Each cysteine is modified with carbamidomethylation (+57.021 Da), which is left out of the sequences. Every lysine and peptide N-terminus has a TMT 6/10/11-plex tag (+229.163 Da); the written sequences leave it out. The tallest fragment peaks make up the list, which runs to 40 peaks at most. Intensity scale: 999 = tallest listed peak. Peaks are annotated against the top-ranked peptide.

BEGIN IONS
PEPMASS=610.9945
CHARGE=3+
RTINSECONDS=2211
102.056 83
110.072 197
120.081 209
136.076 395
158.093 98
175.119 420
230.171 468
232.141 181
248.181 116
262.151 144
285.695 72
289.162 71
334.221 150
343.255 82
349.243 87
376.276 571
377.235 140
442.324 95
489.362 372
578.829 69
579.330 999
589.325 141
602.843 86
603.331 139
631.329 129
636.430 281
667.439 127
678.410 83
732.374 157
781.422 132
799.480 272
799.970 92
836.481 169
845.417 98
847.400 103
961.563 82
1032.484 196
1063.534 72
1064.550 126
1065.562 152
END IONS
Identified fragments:
- y(1) +K, 376.276
- y(2) +L, 489.362
- y(3) +F, 636.430
- b(4), 603.331
- b(5) +E, 732.374
- b(6) +D, 847.400
- b(8) +GQ, 1032.484
- E immonium, 102.056
- F immonium, 120.081
- Y immonium, 136.076
- intact tag, 230.171
Best hit: TNTGEDGQYFLK
Probability correct: 0.99
Monoisotopic mass: 1829.9565 Da | Backbone bonds with an ion: 7 of 11 | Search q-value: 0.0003 | Source protein: RNA-binding protein Nova-1 (Nova1, Q80WA4) | Protein positions: 41-52 | Order not shown by the fragments: T1-G4, G7-Q8

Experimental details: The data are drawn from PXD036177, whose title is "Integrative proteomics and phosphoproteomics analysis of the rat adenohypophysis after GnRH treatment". Species sampled: Rattus norvegicus. The sample: material: adenohypophysis; multiplexed conditions: negative control and GnRH (gonadorelin) treated. Protein digestion was performed with trypsin. How were the spectra acquired? On Q Exactive HF, using HCD.